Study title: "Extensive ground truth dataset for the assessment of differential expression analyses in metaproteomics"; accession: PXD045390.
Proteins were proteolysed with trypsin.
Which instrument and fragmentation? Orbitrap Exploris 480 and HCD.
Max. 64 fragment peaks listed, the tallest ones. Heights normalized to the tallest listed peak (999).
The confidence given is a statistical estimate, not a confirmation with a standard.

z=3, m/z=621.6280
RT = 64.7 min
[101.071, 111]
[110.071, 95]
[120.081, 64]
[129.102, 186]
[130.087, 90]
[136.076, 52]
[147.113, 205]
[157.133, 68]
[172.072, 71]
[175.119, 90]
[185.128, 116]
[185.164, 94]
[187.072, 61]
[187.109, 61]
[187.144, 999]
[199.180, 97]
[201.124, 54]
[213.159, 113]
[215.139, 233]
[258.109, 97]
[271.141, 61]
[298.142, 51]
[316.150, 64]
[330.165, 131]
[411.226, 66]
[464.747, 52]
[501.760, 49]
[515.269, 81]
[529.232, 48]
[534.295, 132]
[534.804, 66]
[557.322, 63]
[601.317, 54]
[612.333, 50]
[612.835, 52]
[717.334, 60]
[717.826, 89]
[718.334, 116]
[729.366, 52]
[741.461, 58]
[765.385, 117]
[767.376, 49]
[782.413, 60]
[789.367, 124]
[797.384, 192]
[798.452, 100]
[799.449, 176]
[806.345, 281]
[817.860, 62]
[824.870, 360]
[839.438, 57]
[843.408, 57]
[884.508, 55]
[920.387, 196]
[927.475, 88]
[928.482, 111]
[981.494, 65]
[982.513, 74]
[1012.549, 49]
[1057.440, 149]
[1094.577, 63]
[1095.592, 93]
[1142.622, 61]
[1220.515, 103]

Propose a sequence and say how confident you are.
TIDVTIYHNPEC[+57.0215]GTSR (firm, 99%)

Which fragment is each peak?
ion	m/z
imm H	110.071
imm Y	136.076
y1	175.119
a2	187.144
internal VT	201.124
b2	215.139
internal DVT-H2O	298.142
internal DVT	316.150
b3	330.165
b4-H2O	411.226
y9²⁺	529.232
y12²⁺	717.826
y12²⁺ iso1	718.334
y7	806.345
y14²⁺	824.870
y8	920.387
y9	1057.440
y10	1220.515

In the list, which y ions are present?
y1, y7, y8, y9, y10, y12 and y14.

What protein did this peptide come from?
Arsenate reductase (arsC2, Q1MF97, Rhizobium johnstonii), residues 2 to 17 (shared; other genes: 2).

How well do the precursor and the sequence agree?
Referenced to the computed m/z of 621.6282, the error is -0.4 ppm.